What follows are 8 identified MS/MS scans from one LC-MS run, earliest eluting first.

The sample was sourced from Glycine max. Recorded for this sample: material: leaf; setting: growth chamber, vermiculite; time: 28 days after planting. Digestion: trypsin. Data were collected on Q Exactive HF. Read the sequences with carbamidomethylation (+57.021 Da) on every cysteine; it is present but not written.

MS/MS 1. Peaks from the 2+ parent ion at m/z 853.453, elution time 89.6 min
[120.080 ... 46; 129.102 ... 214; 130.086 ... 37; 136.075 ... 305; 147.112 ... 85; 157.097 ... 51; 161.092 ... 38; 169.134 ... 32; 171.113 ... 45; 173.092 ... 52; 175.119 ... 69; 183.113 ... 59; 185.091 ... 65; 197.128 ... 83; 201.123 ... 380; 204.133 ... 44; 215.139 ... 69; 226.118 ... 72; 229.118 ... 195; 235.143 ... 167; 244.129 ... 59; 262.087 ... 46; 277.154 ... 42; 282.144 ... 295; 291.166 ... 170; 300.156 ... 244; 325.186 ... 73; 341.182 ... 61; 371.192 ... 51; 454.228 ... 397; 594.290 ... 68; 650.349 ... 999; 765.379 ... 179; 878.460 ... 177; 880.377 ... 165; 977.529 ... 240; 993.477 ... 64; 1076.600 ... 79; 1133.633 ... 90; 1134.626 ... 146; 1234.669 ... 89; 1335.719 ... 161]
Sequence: EVAATTGVVLDPVYSGK (prob. 99%)
Calculated mass: 1704.8934 Da
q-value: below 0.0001
Fragment annotation:
m/z 650.349: y6
m/z 454.228: y4
m/z 201.123: a2
m/z 136.075: imm(Y)
m/z 282.144: b3-H2O
m/z 300.156: b3
m/z 977.529: y9
m/z 129.102: y1-H2O
m/z 229.118: b2
m/z 765.379: y7
m/z 878.460: y8
m/z 291.166: y3
m/z 1335.719: y13
m/z 1133.633: y11
m/z 1234.669: y12
m/z 147.112: y1
m/z 197.128: internal PV
m/z 1076.600: y10
m/z 226.118: internal AAT-H2O
m/z 244.129: internal AAT
m/z 173.092: internal AT
m/z 371.192: b4
m/z 157.097: internal GV
m/z 171.113: internal VA
m/z 204.133: y2
m/z 130.086: y1-NH3
m/z 169.134: internal PV-CO

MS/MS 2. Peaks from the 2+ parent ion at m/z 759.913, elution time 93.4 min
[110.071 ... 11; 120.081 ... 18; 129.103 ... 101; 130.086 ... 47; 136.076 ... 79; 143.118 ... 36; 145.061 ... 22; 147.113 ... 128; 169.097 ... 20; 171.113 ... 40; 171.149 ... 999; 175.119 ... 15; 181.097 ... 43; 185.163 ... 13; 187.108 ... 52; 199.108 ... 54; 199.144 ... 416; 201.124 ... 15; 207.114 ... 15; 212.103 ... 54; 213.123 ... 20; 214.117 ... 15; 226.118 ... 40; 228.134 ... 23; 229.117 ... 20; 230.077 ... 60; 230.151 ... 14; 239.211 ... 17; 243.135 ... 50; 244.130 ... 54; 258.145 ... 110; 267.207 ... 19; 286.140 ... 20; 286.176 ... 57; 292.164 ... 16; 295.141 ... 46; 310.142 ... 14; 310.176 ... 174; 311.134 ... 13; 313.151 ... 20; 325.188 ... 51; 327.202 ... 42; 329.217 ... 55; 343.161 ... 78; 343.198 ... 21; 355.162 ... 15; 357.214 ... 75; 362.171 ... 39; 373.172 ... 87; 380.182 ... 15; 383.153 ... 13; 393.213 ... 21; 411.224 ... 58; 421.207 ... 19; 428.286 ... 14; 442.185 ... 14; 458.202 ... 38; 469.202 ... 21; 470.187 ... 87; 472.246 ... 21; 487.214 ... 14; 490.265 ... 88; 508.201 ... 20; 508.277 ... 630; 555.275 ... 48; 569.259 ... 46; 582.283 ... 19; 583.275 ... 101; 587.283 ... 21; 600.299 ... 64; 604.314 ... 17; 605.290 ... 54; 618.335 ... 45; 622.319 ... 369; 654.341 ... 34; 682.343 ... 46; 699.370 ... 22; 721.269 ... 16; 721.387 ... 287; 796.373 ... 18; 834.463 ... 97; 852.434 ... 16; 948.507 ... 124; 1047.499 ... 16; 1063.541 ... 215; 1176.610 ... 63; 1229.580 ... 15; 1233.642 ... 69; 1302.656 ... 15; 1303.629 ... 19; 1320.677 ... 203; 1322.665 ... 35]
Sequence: VVSGLDNLVNPTYK (prob. 99%)
Calculated mass: 1517.8090 Da
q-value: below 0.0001
Fragment annotation:
m/z 171.149: a2
m/z 508.277: y4
m/z 199.144: b2
m/z 622.319: y5
m/z 721.387: y6
m/z 1063.541: y9
m/z 1320.677: y12
m/z 310.176: y2
m/z 147.113: y1
m/z 948.507: y8
m/z 258.145: internal SGL
m/z 129.103: y1-H2O
m/z 490.265: y4-H2O
m/z 373.172: internal SGLD
m/z 136.076: imm(Y)
m/z 343.161: internal LDN
m/z 357.214: internal VSGL
m/z 1233.642: y11
m/z 230.077: internal DN
m/z 411.224: y3
m/z 286.176: b3
m/z 212.103: internal NP
m/z 605.290: y5-NH3
m/z 199.108: internal PT
m/z 244.130: internal VSG
m/z 187.108: internal VS
m/z 325.188: b4-H2O
m/z 130.086: y1-NH3
m/z 295.141: internal NPT-H2O
m/z 181.097: internal PT-H2O
m/z 327.202: internal NLV
m/z 226.118: internal VSG-H2O
m/z 171.113: internal GL
m/z 362.171: internal PTY
m/z 143.118: internal GL-CO
m/z 228.134: internal NL
m/z 145.061: internal SG
m/z 343.198: b4
m/z 393.213: y3-H2O
m/z 286.140: internal GLD
m/z 169.097: internal VS-H2O
m/z 229.117: internal LD
m/z 313.151: internal NPT
m/z 604.314: y5-H2O
m/z 292.164: y2-H2O
m/z 201.124: internal LD-CO
m/z 1302.656: y12-H2O
m/z 214.117: internal VN

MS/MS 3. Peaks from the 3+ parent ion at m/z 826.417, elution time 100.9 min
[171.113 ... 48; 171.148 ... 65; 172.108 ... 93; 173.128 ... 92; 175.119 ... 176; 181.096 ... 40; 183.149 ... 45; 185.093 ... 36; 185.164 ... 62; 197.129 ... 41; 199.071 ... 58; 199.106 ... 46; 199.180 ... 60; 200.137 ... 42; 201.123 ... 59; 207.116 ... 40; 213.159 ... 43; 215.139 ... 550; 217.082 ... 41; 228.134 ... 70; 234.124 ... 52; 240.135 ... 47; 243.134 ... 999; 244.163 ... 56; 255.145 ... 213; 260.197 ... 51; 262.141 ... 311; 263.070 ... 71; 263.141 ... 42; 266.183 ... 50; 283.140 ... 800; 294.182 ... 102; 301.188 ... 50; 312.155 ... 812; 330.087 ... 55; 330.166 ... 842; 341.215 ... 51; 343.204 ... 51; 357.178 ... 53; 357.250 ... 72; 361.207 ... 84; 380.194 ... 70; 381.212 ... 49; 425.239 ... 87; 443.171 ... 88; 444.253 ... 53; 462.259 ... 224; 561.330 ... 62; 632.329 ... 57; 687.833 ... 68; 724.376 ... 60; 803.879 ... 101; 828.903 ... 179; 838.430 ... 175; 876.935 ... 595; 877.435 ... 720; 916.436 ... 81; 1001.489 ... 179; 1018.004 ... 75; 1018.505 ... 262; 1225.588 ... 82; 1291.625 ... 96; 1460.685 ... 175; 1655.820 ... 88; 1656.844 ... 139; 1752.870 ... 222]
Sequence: IESLPGQPPVSFSHYGGYVTVDK (prob. 99%)
Calculated mass: 2476.2274 Da
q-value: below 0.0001
Fragment annotation:
m/z 243.134: b2
m/z 330.166: b3
m/z 312.155: b3-H2O
m/z 283.140: internal PGQ
m/z 877.435: b17²⁺
m/z 876.935: y16²⁺
m/z 215.139: a2
m/z 262.141: y2
m/z 462.259: y4
m/z 1752.870: y16
m/z 1001.489: y9
m/z 838.430: y8
m/z 294.182: internal PPV
m/z 173.128: internal SL-CO
m/z 1655.820: y15
m/z 425.239: b4-H2O
m/z 361.207: y3
m/z 1225.588: y11
m/z 1018.004: y19²⁺
m/z 380.194: internal PGQP
m/z 561.330: y5
m/z 724.376: y6
m/z 201.123: internal SL
m/z 199.071: internal ES-H2O
m/z 444.253: y4-H2O
m/z 343.204: y3-H2O
m/z 381.212: internal PPVS
m/z 263.141: internal YV
m/z 197.129: internal PV
m/z 217.082: internal ES

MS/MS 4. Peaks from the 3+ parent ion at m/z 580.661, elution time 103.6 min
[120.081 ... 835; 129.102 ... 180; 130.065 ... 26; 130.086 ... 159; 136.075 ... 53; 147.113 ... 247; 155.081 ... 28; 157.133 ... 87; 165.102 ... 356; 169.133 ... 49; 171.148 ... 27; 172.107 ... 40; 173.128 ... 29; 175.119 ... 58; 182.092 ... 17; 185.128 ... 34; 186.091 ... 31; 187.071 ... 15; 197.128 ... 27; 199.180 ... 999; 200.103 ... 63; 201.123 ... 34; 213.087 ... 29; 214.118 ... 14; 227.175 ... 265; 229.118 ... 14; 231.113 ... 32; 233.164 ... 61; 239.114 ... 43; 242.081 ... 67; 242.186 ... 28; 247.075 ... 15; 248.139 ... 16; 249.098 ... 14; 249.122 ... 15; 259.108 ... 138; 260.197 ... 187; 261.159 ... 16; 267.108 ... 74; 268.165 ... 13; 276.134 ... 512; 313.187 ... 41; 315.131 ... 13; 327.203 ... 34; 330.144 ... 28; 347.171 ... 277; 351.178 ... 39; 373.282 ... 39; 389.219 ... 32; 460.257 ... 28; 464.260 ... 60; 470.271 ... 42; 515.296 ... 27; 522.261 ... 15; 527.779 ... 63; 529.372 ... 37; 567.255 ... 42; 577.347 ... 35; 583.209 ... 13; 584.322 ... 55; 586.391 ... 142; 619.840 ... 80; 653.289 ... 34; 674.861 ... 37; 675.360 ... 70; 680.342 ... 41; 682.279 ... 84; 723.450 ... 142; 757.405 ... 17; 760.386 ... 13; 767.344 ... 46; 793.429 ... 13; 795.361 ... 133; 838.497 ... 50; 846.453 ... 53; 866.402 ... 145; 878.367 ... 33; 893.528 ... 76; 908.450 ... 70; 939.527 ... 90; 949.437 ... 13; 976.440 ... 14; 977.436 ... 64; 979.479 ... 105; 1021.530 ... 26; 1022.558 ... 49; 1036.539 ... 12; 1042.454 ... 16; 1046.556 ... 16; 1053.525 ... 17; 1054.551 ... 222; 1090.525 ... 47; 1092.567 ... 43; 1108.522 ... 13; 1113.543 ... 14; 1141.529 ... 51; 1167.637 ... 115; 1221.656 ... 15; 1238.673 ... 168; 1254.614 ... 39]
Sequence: LIFQAIDTDHGGVIIK (prob. 99%)
Calculated mass: 1738.9618 Da
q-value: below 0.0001
Fragment annotation:
m/z 199.180: a2
m/z 120.081: imm(F)
m/z 276.134: internal FQ
m/z 347.171: internal FQA
m/z 227.175: b2
m/z 147.113: y1
m/z 1054.551: y10
m/z 260.197: y2
m/z 129.102: y1-H2O
m/z 1238.673: y12
m/z 130.086: y1-NH3
m/z 723.450: y7
m/z 586.391: y6
m/z 1167.637: y11
m/z 939.527: y9
m/z 157.133: internal AI-CO
m/z 619.840: y12²⁺
m/z 675.360: y13-NH3²⁺
m/z 527.779: y10²⁺
m/z 200.103: internal QA
m/z 233.164: internal IF-CO
m/z 584.322: y11²⁺
m/z 470.271: y9²⁺
m/z 313.187: internal QAI
m/z 172.107: internal QA-CO
m/z 373.282: y3
m/z 351.178: internal HGGV
m/z 674.861: y13-H2O²⁺
m/z 529.372: y5
m/z 201.123: internal ID-CO
m/z 185.128: internal AI
m/z 327.203: internal GGVI
m/z 389.219: internal IFQ
m/z 242.186: y2-H2O
m/z 460.257: internal IFQA
m/z 757.405: y14²⁺
m/z 248.139: internal FQ-CO
m/z 261.159: internal IF
m/z 1221.656: y12-NH3
m/z 214.118: internal GGV
m/z 229.118: internal ID
m/z 1036.539: y10-H2O

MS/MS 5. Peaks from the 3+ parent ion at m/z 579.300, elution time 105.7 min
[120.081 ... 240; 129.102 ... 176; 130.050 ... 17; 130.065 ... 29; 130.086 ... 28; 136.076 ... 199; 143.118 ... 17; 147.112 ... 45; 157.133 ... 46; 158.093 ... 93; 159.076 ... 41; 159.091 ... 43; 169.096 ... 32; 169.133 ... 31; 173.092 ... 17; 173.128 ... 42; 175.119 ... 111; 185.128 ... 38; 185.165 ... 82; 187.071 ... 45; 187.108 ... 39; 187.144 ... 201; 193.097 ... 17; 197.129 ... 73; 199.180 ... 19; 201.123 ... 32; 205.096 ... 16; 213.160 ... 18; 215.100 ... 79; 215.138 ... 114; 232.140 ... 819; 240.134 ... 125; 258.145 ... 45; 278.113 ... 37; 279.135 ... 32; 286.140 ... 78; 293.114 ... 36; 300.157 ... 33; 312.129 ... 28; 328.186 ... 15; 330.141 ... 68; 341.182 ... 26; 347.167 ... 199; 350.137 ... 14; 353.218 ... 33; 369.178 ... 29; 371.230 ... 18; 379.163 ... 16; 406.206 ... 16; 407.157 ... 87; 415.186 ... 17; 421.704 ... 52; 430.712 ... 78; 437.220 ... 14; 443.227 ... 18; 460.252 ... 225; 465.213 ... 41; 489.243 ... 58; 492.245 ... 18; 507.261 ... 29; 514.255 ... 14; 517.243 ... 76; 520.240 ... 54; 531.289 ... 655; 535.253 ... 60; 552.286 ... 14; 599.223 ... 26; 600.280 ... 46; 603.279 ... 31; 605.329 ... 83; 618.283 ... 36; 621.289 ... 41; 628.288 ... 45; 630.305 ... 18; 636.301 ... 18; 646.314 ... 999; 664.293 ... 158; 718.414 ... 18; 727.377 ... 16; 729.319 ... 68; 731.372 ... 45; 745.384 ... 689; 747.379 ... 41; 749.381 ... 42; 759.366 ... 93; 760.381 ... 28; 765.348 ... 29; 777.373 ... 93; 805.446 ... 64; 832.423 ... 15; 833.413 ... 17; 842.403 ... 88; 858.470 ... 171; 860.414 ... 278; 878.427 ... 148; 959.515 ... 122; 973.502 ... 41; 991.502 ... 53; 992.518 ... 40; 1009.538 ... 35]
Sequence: EKGGYEITIVDALDGR (prob. 99%)
Calculated mass: 1734.8788 Da
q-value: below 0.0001
Fragment annotation:
m/z 646.314: y6
m/z 232.140: y2
m/z 745.384: y7
m/z 531.289: y5
m/z 860.414: b8-H2O
m/z 460.252: y4
m/z 187.144: internal IT-CO
m/z 347.167: y3
m/z 136.076: imm(Y)
m/z 858.470: y8
m/z 664.293: b6
m/z 878.427: b8
m/z 240.134: b2-H2O
m/z 959.515: y9
m/z 215.138: internal IT
m/z 175.119: y1
m/z 759.366: b7-H2O
m/z 158.093: y1-NH3
m/z 777.373: b7
m/z 407.157: internal GGYE
m/z 185.165: internal IV-CO
m/z 430.712: b8-H2O²⁺
m/z 286.140: internal VDA
m/z 517.243: b5-H2O
m/z 197.129: internal IT-H2O
m/z 330.141: y3-NH3
m/z 535.253: b5
m/z 991.502: b9
m/z 157.133: internal AL-CO
m/z 187.071: internal DA
m/z 258.145: b2
m/z 749.381: a7
m/z 973.502: b9-H2O
m/z 159.076: internal DA-CO
m/z 185.128: internal AL
m/z 278.113: internal GGY
m/z 293.114: internal YE
m/z 300.157: internal DAL
m/z 443.227: y4-NH3
m/z 636.301: a6
m/z 213.160: internal IV
m/z 630.305: b12-NH3²⁺
m/z 415.186: internal DALD
m/z 727.377: y7-H2O
m/z 406.206: internal KGGY
m/z 328.186: internal IVD
m/z 350.137: internal GYE
Further peaks fit a co-eluting peptide: FGFSLSTIER/2 at m/z 578.80, with b2 205.096, y5 605.329, y6 718.414, y7 805.446, y9 1009.538

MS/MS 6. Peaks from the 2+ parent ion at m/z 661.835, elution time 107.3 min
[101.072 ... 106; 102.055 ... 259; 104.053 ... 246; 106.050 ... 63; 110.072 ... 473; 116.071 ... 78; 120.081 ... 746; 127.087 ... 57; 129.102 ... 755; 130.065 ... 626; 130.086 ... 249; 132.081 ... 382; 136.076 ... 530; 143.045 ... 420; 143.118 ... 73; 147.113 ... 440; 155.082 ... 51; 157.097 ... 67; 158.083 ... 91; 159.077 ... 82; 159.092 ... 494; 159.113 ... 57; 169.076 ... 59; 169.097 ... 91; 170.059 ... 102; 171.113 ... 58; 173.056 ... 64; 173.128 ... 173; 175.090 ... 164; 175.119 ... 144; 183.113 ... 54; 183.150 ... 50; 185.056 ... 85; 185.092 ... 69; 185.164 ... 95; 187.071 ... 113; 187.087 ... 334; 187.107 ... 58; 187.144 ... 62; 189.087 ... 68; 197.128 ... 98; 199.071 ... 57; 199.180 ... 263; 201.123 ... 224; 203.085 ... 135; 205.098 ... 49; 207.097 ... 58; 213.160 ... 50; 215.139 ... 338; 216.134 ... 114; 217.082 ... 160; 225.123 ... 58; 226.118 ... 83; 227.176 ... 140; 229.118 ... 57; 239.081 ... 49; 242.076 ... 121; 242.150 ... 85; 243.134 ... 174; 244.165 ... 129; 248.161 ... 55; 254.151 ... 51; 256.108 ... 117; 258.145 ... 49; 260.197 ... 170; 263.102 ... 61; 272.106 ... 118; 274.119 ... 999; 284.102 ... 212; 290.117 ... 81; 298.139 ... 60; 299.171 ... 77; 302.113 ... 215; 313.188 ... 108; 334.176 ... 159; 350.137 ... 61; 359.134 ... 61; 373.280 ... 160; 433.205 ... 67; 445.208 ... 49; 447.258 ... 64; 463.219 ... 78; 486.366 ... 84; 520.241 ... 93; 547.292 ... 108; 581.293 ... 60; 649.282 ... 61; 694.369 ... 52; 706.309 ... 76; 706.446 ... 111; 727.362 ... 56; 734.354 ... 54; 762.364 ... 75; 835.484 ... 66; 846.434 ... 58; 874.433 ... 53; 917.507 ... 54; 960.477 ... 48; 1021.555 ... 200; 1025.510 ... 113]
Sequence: DWGEEGYLLIK (prob. 99%)
Calculated mass: 1321.6554 Da
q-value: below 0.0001
Fragment annotation:
m/z 274.119: a2
m/z 129.102: y1-H2O
m/z 136.076: imm(Y)
m/z 159.092: imm(W)
m/z 147.113: y1
m/z 102.055: imm(E)
m/z 130.086: y1-NH3
m/z 302.113: b2
m/z 284.102: b2-H2O
m/z 1021.555: y9
m/z 260.197: y2
m/z 373.280: y3
m/z 334.176: internal GYL
m/z 706.446: y6
m/z 486.366: y4
m/z 463.219: internal EGYL
m/z 835.484: y7
m/z 447.258: internal GYLL
m/z 359.134: b3
m/z 350.137: internal EGY

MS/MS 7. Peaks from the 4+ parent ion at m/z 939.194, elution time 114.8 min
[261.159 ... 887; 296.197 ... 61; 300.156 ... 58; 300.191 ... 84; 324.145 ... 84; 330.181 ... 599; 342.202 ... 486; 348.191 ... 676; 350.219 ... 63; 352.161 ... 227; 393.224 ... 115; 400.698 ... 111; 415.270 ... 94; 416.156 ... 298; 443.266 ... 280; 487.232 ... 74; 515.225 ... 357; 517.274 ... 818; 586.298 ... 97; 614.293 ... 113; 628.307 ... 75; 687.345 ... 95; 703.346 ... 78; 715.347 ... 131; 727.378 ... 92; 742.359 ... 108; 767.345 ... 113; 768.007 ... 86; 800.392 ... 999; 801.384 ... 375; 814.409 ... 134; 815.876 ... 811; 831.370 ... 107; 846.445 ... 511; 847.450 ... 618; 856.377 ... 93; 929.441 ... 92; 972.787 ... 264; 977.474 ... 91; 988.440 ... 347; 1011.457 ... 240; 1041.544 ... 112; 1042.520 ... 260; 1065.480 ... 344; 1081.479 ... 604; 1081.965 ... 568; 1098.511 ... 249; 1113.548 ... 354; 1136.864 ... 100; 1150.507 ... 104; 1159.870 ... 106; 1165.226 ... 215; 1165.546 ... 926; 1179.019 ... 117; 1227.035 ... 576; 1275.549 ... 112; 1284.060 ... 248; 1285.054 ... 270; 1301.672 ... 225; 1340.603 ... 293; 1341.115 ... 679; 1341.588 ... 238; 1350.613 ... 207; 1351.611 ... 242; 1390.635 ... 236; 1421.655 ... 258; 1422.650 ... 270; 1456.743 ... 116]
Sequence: FLSIVYDHVINPGHWTEDMRDDALEPADLNDR (prob. 99%)
Calculated mass: 3752.7529 Da
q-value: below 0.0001
Fragment annotation:
m/z 800.392: y7
m/z 261.159: b2
m/z 517.274: y4
m/z 815.876: y14²⁺
m/z 1341.115: y23²⁺ isotope
m/z 348.191: b3
m/z 1081.479: y18²⁺
m/z 330.181: b3-H2O
m/z 1227.035: y21²⁺
m/z 515.225: internal VYDH
m/z 1113.548: y10
m/z 988.440: y17²⁺
m/z 1065.480: y27³⁺
m/z 416.156: internal YDH
m/z 1340.603: y23²⁺
m/z 443.266: b4-H2O
m/z 972.787: y25³⁺
m/z 1042.520: y9
m/z 1098.511: y28³⁺
m/z 1284.060: y22²⁺
m/z 352.161: internal DHV
m/z 1301.672: b11
m/z 1165.226: y30³⁺
m/z 614.293: y5-H2O
m/z 1275.549: y22-NH3²⁺
m/z 400.698: y7²⁺
m/z 856.377: y22³⁺
m/z 929.441: y8
m/z 300.191: internal SIV
m/z 324.145: internal HW
m/z 703.346: y6
m/z 350.219: internal HVI
m/z 300.156: internal DAL

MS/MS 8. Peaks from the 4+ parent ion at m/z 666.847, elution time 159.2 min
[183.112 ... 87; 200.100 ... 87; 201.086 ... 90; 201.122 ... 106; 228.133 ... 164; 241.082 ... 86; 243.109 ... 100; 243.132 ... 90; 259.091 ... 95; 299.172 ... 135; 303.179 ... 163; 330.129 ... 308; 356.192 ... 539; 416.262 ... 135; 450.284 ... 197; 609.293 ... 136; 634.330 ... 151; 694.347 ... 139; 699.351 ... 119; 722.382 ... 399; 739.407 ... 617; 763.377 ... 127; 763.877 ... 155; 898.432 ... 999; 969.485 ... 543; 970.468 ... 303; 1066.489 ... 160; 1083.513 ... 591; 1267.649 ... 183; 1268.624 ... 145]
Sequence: LNQIQAALSSLEEALNAGFEDFKR (prob. 90%)
Calculated mass: 2663.3555 Da
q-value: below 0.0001
Fragment annotation:
m/z 898.432: y7
m/z 739.407: b7
m/z 1083.513: y9
m/z 969.485: y8
m/z 356.192: b3
m/z 722.382: b7-NH3
m/z 330.129: internal EEA
m/z 450.284: y3
m/z 1267.649: y11
m/z 228.133: b2
m/z 1066.489: y9-NH3
m/z 763.877: y13²⁺ isotope
m/z 634.330: y11²⁺
m/z 694.347: y5
m/z 299.172: internal ALN
m/z 763.377: y13²⁺
m/z 201.122: internal LS
m/z 243.109: internal NQ
m/z 259.091: internal EE
m/z 243.132: internal LE
m/z 201.086: internal EA
m/z 200.100: internal QA
m/z 183.112: internal LS-H2O
m/z 241.082: internal EE-H2O